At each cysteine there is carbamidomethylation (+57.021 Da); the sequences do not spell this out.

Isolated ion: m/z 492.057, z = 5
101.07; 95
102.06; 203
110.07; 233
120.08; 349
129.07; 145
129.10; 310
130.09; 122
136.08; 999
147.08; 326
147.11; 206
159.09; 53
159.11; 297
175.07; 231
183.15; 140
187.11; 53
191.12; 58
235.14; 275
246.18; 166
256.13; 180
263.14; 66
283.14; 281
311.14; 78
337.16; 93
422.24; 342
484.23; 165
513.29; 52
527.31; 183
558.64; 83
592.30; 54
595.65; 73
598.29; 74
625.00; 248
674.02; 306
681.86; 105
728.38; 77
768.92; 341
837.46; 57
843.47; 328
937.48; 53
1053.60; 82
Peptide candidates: {"SSVYFAQHPEKEPLPSRQEVK": "99%"}
Modified residues: none
Chemical formula: C110H170N30O34
Calculated monoisotopic mass: 2455.2496 Da
Share of listed intensity explained: 88%
Bond coverage: 10 of 20
Neutral mass: 2455.249 Da
Peaks accounted for: 101.07 [imm(Q)], 102.06 [imm(E)], 110.07 [imm(H)], 120.08 [imm(F)], 129.10 [y1-H2O], 130.09 [y1-NH3], 136.08 [imm(Y)], 147.08 [a2], 147.11 [y1], 159.11 [internal SV-CO], 175.07 [b2], 187.11 [internal SV], 235.14 [internal VY-CO], 246.18 [y2], 256.13 [b3-H2O], 263.14 [internal VY], 283.14 [internal YF-CO], 311.14 [internal YF], 337.16 [internal AQH], 422.24 [y7^2+], 527.31 [y9^2+], 558.64 [y14^3+], 598.29 [internal PSRQE], 625.00 [y16^3+], 674.02 [y17^3+], 728.38 [y18^3+], 768.92 [y13^2+], 837.46 [y14^2+], 843.47 [y7], 1053.60 [y9]

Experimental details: Species sampled: Homo sapiens. The sample: material: ejaculated spermatozoa. The enzyme used for digestion was trypsin. The method of fragmentation was HCD.